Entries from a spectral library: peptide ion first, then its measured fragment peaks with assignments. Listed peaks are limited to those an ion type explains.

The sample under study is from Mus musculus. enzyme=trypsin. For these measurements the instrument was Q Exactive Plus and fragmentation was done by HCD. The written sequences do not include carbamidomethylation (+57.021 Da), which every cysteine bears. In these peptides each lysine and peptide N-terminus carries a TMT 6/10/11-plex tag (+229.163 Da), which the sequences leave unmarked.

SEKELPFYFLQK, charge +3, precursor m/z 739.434
101.071 52 Q immonium,
120.080 265 F immonium,
136.075 231 Y immonium,
217.132 147 int PF-CO,
230.169 1000 intact tag,
245.127 182 int PF,
283.142 79 int FY-CO,
311.137 61 int FY,
317.201 59 b1,
376.274 669 y1,
402.253 69 b3++,
408.190 99 int PFY,
446.242 81 b2,
466.774 891 b4++,
486.322 40 y2-H2O,
487.304 129 y2-NH3,
504.332 432 y2,
523.316 585 b5++,
571.842 187 b6++,
617.416 335 y3,
645.376 350 b7++,
726.906 230 b8++,
733.760 39 precursor-NH3+++,
764.482 259 y4,
800.439 110 b9++,
800.941 124 b9++ 13C,
904.546 51 a4,
927.545 157 y5,
932.540 155 b4,
1017.632 47 a5,
1045.624 109 b5,
1074.615 50 y6,
1171.665 156 y7
Match confidence: almost certain

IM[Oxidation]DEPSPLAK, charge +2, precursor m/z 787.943
230.169 1000 intact tag,
315.258 305 a1,
343.253 169 b1,
376.274 299 y1,
426.290 51 b2-CH4SO,
447.311 133 y2,
541.317 278 b3-CH4SO,
605.314 72 b3,
657.448 182 y4,
670.359 146 b4-CH4SO,
734.354 53 b4,
744.478 33 y5,
755.945 792 precursor-CH4SO++,
841.531 193 y6,
854.443 39 b6-CH4SO,
952.565 38 y7-H2O,
970.573 91 y7,
1085.598 29 y8,
1135.613 31 b9-CH4SO,
1168.638 69 y9-CH4SO
Match confidence: almost certain

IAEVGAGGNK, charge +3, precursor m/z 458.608
186.087 46 int GAG,
230.169 1000 intact tag,
315.258 135 a1,
343.253 231 b1,
376.274 382 y1,
414.290 200 b2,
473.290 66 y2-NH3,
490.315 111 y2,
515.338 104 a3,
543.332 577 b3,
547.338 134 y3,
587.333 35 y4-NH3,
604.360 211 y4,
642.400 108 b4,
681.409 39 b5-H2O,
699.421 355 b5
Match confidence: almost certain